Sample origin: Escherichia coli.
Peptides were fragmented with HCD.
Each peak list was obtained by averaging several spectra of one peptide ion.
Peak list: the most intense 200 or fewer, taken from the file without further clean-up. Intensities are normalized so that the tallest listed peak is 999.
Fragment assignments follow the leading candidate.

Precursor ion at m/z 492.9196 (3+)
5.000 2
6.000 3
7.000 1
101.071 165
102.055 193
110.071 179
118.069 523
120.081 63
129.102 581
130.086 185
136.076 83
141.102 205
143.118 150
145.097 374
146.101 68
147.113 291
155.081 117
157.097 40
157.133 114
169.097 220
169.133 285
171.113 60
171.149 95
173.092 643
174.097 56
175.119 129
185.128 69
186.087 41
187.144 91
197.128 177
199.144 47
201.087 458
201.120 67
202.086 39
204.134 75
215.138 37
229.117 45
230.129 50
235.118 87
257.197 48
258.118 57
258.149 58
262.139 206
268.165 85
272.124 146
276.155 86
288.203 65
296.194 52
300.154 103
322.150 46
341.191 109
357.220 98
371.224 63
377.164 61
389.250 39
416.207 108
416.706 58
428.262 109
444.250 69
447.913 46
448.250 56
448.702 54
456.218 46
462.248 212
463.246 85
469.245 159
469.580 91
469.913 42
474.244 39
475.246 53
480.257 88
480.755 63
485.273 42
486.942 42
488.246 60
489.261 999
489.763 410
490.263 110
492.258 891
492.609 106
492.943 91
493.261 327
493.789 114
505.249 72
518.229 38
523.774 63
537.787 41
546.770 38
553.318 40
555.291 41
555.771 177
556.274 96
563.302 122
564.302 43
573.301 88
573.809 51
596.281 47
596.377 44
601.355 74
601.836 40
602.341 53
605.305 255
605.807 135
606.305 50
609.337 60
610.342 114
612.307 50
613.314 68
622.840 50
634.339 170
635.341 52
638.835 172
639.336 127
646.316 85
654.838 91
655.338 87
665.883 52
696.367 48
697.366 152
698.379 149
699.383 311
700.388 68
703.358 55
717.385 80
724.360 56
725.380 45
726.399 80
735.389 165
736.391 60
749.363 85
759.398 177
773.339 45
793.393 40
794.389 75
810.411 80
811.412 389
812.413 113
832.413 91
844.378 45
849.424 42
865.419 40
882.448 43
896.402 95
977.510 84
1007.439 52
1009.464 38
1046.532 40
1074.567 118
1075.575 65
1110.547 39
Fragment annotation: y1+ = 147.113, y2+ = 262.139, y3+ = 377.164, y6+ = 724.360, y8+ = 977.510, y8++ = 489.261, y9++ = 546.770, y11++ = 638.835, y12++ = 703.358, y12+++ = 469.245, b2+ = 201.087, b3+ = 272.124, y1-H2O+ = 129.102, y1-NH3+ = 130.086, y8-H2O++ = 480.257, a2+ = 173.092, int AID = 300.154, int PRPLH = 601.355, immonium E = 102.055, immonium H = 110.071, a2+ 13C = 174.097, b2+ 13C = 202.086, y12+++ 13C = 469.580, y12+++ 13C2 = 469.913, y8-H2O++ 13C = 480.755, y8++ 13C = 489.763, y8++ 13C2 = 490.263, y11++ 13C = 639.336
Interpretation: AEAIDPRPLHDDK - firm, 99%
Mods: none
Matched intensity: 32%